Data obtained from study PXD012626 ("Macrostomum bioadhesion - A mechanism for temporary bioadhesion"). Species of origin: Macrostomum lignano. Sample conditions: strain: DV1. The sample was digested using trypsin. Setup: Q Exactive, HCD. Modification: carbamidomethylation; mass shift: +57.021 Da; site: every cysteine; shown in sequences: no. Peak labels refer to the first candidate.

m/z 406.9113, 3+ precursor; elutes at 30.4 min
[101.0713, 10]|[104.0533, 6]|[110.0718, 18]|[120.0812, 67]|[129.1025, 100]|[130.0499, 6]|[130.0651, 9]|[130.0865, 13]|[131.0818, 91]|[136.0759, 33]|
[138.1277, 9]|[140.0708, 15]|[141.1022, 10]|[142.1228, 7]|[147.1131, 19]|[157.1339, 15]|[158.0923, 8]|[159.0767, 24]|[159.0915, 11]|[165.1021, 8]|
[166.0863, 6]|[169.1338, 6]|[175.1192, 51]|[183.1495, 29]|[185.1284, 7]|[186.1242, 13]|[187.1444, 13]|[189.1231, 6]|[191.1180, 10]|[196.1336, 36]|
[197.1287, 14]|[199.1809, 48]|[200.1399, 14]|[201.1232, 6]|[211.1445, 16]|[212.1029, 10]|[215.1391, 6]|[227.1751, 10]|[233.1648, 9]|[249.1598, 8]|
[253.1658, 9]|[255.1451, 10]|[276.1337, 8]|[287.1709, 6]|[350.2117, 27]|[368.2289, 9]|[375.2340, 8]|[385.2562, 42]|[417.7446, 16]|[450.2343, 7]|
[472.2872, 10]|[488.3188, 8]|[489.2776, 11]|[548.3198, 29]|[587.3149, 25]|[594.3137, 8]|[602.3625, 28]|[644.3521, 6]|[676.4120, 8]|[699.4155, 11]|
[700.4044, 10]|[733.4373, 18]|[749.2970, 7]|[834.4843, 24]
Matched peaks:
y1 +R 175.12
y3 +PI 385.26
y4 +Y 548.32
y5 +K 676.41
y6 +G 733.44
b2 +SA 159.08
b8^2 417.74
y1-NH3 158.09
y3-NH3 368.23
a2 131.08
int(TGK) 287.17
int(TGKY) 450.23
immonium Y 136.08
Proposed peptide: SALLTGKYPIR - confident
Calculated mass: 1217.7132 Da | Backbone bonds with an ion: 6 of 10 | Precursor neutral mass: 1217.712 Da | Order not shown by the fragments: S1-A2, L3-T5, P9-I10